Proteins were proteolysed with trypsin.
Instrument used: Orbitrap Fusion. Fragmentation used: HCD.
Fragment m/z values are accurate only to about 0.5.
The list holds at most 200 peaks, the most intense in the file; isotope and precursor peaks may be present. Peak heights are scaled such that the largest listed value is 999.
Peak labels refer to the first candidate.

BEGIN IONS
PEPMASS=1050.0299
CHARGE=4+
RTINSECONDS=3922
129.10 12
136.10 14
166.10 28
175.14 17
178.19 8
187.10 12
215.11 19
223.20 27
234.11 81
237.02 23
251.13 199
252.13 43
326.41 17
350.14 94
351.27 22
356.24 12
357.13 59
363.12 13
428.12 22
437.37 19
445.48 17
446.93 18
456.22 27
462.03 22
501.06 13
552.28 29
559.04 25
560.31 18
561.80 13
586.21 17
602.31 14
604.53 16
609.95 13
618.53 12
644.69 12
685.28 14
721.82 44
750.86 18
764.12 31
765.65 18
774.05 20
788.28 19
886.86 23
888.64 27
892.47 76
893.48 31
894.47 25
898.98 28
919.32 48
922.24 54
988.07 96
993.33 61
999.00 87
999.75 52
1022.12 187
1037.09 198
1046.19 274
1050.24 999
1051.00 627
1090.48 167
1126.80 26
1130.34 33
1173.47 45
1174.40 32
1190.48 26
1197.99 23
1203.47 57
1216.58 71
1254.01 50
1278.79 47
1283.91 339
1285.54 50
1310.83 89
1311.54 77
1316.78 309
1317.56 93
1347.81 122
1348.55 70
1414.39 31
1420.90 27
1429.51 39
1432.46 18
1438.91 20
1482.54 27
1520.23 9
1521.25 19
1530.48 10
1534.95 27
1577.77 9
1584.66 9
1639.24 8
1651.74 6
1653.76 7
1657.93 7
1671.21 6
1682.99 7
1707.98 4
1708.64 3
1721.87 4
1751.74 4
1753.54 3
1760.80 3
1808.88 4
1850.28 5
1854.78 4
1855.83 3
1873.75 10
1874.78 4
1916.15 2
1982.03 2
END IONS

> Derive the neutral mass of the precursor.
M = (m/z − 1.00728) × 4 = 4196.090 Da.

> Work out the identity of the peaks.
y1 = 175.14 | y8 = 892.47 | y8++ = 446.93 | y9 = 993.33 | y10 = 1090.48 | y11 = 1203.47 | y11++ = 602.31 | y15 = 1682.99 | y26+++ = 988.07 | y30+++ = 1130.34 | y31+++ = 1173.47 | y35+++ = 1316.78 | b2 = 251.13 | b3 = 350.14 | b4 = 437.37 | b5 = 552.28 | b8 = 922.24 | b11++ = 618.53 | b14 = 1530.48 | b17 = 1873.75 | b26+++ = 999.00 | a2 = 223.20 | y4++ or b2-NH3 = 234.11 | b3 13C = 351.27 | y8 13C = 893.48 | b17 13C = 1874.78

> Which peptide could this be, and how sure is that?
IHVSDQEIQNAHASLDDNRLEELKHTLPTPESLGSFR
How sure: 0.99

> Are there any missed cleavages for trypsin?
2 altogether: after R19 and K24.